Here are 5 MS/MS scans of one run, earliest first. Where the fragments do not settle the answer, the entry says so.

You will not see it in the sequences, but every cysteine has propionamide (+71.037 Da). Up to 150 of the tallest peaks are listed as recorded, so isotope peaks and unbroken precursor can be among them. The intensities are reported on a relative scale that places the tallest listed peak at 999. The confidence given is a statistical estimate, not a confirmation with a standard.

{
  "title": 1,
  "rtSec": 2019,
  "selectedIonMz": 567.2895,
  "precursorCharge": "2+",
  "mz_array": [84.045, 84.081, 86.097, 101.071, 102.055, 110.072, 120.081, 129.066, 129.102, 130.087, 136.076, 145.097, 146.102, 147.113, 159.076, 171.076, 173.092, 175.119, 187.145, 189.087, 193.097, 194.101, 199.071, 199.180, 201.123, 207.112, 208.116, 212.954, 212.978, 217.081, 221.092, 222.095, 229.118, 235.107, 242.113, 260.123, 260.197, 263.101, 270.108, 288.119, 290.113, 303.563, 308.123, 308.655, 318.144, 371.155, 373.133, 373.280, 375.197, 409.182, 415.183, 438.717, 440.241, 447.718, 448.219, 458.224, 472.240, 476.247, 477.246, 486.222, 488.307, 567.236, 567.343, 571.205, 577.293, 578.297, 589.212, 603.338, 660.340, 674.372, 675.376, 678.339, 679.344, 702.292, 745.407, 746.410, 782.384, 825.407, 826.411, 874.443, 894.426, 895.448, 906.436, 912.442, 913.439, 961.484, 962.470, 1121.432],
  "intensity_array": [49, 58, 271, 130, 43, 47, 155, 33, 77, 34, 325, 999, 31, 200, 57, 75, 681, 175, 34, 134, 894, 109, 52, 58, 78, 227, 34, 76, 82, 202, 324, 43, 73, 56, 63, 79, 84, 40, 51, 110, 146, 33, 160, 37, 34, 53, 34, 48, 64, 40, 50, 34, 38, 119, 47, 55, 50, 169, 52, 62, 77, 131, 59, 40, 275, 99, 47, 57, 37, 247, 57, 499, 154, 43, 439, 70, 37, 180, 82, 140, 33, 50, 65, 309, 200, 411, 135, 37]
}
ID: TASEAADDIIK
Estimated confidence: firm, 99%
From protein: Probable imidazolonepropionase (AMDHD1, A5PJV3)
Explained peaks: {"145.097": "a2", "173.092": "b2", "745.407": "y7", "961.484": "y9", "86.097": "Imm-L/I", "674.372": "y6", "147.113": "y1", "874.443": "y8", "288.119": "internal-ASE", "260.197": "y2", "260.123": "b3", "488.307": "y4", "129.102": "y1-H2O", "746.410": "y7 iso1", "242.113": "b3-H2O", "84.081": "Imm-K-NH3", "603.338": "y5", "675.376": "y6 iso1", "371.155": "b4-H2O", "270.108": "internal-ASE-H2O", "415.183": "internal-ADDI", "472.240": "y9-H2O++", "84.045": "Imm-E-H2O", "373.280": "y3", "102.055": "Imm-E", "373.133": "internal-AADD", "130.087": "y1-NH3", "146.102": "a2 iso1"}
Another precursor seems to contribute: GYSFTTTAER, 2+, precursor 566.77. Ions: y1 175.119, b2 221.092, b3 308.123, y3 375.197, y4 476.247, y5 577.293, y6 678.339, y7 825.407, y8 912.442

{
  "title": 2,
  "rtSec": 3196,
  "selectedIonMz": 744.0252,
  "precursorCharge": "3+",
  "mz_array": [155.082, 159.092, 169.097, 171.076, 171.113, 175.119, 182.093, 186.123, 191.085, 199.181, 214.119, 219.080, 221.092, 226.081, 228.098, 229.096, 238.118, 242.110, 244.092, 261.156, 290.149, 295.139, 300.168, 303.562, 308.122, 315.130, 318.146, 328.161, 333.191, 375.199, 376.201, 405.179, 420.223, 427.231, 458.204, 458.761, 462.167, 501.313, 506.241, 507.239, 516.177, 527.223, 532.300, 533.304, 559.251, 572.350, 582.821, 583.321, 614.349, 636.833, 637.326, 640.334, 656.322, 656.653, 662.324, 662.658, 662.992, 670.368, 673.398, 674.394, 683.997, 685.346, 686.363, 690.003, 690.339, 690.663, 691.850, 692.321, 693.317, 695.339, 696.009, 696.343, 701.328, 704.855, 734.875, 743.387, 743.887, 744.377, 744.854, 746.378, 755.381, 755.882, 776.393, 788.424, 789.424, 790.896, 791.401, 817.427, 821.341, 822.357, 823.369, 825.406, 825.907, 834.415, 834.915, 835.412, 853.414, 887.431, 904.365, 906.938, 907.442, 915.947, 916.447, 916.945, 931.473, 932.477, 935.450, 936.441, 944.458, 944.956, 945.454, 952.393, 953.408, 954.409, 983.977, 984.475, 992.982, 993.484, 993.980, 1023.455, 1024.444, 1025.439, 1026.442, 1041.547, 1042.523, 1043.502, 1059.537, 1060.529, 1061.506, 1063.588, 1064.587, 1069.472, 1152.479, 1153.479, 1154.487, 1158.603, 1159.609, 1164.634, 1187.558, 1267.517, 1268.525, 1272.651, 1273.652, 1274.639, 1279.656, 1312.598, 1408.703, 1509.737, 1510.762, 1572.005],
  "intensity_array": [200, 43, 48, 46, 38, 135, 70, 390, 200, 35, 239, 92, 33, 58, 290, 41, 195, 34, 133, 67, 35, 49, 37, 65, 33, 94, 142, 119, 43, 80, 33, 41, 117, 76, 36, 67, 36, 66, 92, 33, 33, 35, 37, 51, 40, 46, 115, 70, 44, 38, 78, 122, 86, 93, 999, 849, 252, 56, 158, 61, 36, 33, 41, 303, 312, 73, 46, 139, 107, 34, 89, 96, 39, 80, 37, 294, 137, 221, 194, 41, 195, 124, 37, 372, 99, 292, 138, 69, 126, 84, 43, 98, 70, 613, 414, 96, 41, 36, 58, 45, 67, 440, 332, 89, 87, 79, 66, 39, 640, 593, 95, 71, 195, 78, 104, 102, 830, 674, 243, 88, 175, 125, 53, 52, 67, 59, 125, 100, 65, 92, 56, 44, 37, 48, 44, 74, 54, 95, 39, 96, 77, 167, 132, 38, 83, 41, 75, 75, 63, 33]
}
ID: GSTPGYSATEDTFKDTANLVR
Estimated confidence: firm, 99%
From protein: Low-density lipoprotein receptor-related protein 2 (LRP2, F1N6H1)
Explained peaks: {"662.324": "y18+++", "662.658": "y18+++ iso1", "992.982": "y18++", "993.484": "y18++ iso1", "944.458": "y17++", "834.415": "y15++", "944.956": "y17++ iso1", "915.947": "y16++", "834.915": "y15++ iso1", "788.424": "y7", "916.447": "y16++ iso1", "790.896": "y14++", "228.098": "b3-H2O", "662.992": "y18+++ iso2", "993.980": "y18++ iso2", "155.082": "internal-PG", "755.381": "y13++", "673.398": "y6", "318.146": "internal-PGY", "791.401": "y14++ iso1", "175.119": "y1", "821.341": "b16-NH3++", "755.882": "y13++ iso1", "640.334": "y11++", "582.821": "y10++", "983.977": "y18-H2O++", "984.475": "y18-H2O++ iso1", "789.424": "y7 iso1", "825.406": "y15-H2O++", "696.343": "y19+++ iso1", "835.412": "y15++ iso2", "945.454": "y17++ iso2", "1164.634": "y10", "1063.588": "y9", "696.009": "y19+++", "916.945": "y16++ iso2", "822.357": "b9", "1279.656": "y11", "704.855": "y12++", "1408.703": "y12", "1509.737": "y13", "583.321": "y10++ iso1", "825.907": "y15-H2O++ iso1", "907.442": "y16-H2O++ iso1", "458.761": "y8++", "935.450": "y17-H2O++", "501.313": "y4", "1043.502": "y19++", "1064.587": "y9 iso1", "572.350": "y5", "906.938": "y16-H2O++", "746.378": "y13-H2O++", "405.179": "internal-PGYS", "532.300": "y9++", "221.092": "internal-GY", "308.122": "internal-GYS"}

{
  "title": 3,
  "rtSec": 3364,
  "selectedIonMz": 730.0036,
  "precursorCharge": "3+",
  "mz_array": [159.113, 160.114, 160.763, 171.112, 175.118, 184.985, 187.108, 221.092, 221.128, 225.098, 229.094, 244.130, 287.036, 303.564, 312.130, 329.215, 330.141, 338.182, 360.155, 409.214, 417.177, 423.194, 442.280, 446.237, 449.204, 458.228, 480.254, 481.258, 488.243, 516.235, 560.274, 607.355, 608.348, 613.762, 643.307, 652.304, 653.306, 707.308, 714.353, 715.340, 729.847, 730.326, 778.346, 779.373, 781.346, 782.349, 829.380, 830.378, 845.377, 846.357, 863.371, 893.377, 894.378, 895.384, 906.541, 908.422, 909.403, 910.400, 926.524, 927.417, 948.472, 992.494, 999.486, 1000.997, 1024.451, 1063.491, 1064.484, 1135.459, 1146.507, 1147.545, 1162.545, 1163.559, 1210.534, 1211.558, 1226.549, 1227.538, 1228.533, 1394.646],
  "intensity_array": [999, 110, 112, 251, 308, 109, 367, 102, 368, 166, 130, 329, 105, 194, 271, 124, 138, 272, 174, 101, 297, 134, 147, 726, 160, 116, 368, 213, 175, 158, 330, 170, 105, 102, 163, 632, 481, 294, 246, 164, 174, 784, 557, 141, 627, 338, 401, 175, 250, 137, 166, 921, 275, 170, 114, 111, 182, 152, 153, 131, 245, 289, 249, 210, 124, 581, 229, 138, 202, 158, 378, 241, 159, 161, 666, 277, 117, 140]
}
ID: ETFGVNNTVYGIDAM[+15.9949]NPSSR
Estimated confidence: good, 90%
From protein: Eukaryotic translation initiation factor 3 subunit J (EIF3J, Q0VCU8)
Explained peaks: {"893.377": "y8", "446.237": "y4", "1226.549": "y11", "1063.491": "y10", "778.346": "y7", "653.306": "y18+++", "829.380": "y8-CH4SO", "1162.545": "y11-CH4SO", "560.274": "y5", "175.118": "y1", "417.177": "b4-H2O", "707.308": "y6", "894.378": "y8 iso1", "312.130": "internal-NNT-H2O", "845.377": "b8-H2O", "999.486": "y10-CH4SO", "714.353": "y7-CH4SO", "1163.559": "y11-CH4SO iso1", "830.378": "y8-CH4SO iso1", "360.155": "b3-H2O", "895.384": "y8 iso2", "863.371": "b8", "449.204": "internal-YGID", "516.235": "b5-H2O", "330.141": "internal-NNT", "846.357": "b8-NH3"}
Another precursor seems to contribute: SVGLISHVLEQNQEGDAAYR, 3+, precursor 729.37. Ions: b2 187.108, b3 244.130, y2 338.182, y4 480.254, y6 652.304, y7 781.346, b9 906.541, y8 909.403

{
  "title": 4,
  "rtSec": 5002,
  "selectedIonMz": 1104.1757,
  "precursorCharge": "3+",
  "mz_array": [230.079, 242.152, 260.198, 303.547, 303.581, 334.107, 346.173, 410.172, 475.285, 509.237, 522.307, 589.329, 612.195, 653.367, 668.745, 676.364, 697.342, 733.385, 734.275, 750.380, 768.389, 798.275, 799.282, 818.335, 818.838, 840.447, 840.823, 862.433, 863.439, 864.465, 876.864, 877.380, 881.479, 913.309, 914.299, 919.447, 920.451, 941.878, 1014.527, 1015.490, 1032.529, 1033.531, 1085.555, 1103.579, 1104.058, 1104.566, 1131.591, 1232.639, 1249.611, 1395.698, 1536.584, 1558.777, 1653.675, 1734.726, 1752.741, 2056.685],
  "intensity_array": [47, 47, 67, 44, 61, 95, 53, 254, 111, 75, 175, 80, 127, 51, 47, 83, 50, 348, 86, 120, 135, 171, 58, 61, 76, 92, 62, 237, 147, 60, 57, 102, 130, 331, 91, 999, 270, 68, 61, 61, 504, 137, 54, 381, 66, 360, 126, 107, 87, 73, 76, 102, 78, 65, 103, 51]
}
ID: AM[+15.9949]DYDWDPEGTGLSVVYYTVLGEGSNSGAIK
Estimated confidence: firm, 99%
From protein: Low-density lipoprotein receptor-related protein 2 (LRP2, F1N6H1)
Explained peaks: {"919.447": "y10", "1032.529": "y11", "733.385": "y8", "913.309": "b7", "920.451": "y10 iso1", "862.433": "y9", "798.275": "b6", "863.439": "y9 iso1", "1033.531": "y11 iso1", "612.195": "b5", "1131.591": "y12", "475.285": "y5", "1232.639": "y13", "1752.741": "b16", "1558.777": "y15", "334.107": "b3", "734.275": "b6-CH4SO", "676.364": "y7", "589.329": "y6", "1653.675": "b15", "1536.584": "b14-H2O", "1395.698": "y14", "260.198": "y2", "1734.726": "b16-H2O", "1015.490": "y11-NH3", "1014.527": "y11-H2O", "799.282": "b6 iso1", "242.152": "internal-GAI"}

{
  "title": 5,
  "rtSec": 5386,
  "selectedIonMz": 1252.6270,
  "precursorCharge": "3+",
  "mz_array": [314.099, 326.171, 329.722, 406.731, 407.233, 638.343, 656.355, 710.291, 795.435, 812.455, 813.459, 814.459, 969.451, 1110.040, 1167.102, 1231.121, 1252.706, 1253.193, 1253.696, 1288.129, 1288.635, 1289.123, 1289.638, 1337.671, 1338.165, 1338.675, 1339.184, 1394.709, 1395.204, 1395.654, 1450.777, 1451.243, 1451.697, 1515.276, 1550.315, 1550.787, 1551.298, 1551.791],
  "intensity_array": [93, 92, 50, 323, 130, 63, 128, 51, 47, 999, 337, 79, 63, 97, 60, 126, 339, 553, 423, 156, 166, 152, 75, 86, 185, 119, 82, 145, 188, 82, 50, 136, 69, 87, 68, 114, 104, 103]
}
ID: DSEPDLAQLLVDQIYENAMITAGLIDDPRPMVGR
Estimated confidence: tentative, 60%
Explained peaks: {"812.455": "y7", "813.459": "y7 iso1", "406.731": "y7++", "1338.165": "y24++ iso1", "1288.635": "y23++ iso1", "1288.129": "y23++", "407.233": "y7++ iso1", "1338.675": "y24++ iso2", "1110.040": "y20++", "314.099": "b3-H2O", "326.171": "internal-PDL", "1337.671": "y24++", "1339.184": "y24++ iso3", "814.459": "y7 iso2", "1550.315": "y28++", "638.343": "internal-PRPMVG", "969.451": "b9", "710.291": "b7-H2O", "1450.777": "y26++", "795.435": "y7-NH3"}

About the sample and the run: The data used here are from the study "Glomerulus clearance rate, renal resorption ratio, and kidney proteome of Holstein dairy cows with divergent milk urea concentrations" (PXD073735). In terms of species, the sample is from Bos taurus. Enzymatic digestion was performed using trypsin. Spectrometer: Q Exactive HF.